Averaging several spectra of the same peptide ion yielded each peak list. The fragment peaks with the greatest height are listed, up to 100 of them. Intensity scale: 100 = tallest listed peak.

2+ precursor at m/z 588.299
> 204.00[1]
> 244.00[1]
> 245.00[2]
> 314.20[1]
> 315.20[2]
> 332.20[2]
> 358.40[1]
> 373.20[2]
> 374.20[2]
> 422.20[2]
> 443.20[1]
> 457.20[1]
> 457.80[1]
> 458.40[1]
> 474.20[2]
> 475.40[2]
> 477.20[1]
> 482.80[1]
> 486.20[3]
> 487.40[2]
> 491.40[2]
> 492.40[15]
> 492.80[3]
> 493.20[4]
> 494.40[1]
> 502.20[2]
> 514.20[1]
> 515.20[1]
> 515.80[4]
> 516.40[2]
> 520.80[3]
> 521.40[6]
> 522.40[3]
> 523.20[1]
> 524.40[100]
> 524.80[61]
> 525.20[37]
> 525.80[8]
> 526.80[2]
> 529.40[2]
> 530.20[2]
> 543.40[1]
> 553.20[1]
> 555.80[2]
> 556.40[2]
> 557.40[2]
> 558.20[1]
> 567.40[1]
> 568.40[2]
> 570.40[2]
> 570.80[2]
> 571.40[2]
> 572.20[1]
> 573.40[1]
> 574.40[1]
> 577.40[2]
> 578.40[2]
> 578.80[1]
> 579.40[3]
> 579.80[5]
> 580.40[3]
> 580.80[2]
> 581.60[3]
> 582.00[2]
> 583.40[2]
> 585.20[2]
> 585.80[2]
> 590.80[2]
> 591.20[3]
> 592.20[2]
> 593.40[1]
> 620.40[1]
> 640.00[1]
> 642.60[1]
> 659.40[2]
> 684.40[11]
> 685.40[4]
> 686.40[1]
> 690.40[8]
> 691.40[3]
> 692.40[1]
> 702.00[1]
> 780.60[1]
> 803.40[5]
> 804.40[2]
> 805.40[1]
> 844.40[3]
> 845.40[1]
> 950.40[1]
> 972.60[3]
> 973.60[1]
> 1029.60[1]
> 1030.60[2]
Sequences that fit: {"GAPM[+15.9949]LVVC[+57.0215]QGK": 0.99}
Modifications: oxidation on M4 and carbamidomethylation on C8; Chemical formula: C49H86N14O15S2; Explained intensity: 42%; Organism: Danio rerio
Matched peaks:
ion	m/z
y3	332.20
y4-H2O	474.20
b5	486.20
y4	492.40
y9++	524.40
a6	557.40
precursor-H2O++	579.40
y5	591.20
b7	684.40
b7 iso1	685.40
y6	690.40
y6 iso1	691.40
y7	803.40
y7 iso1	804.40
b8	844.40
b8 iso1	845.40
b9	972.60
b9 iso1	973.60

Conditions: Source organism: Danio rerio. The fragmentation method was CID. Fragment tolerance: 0.5 m/z.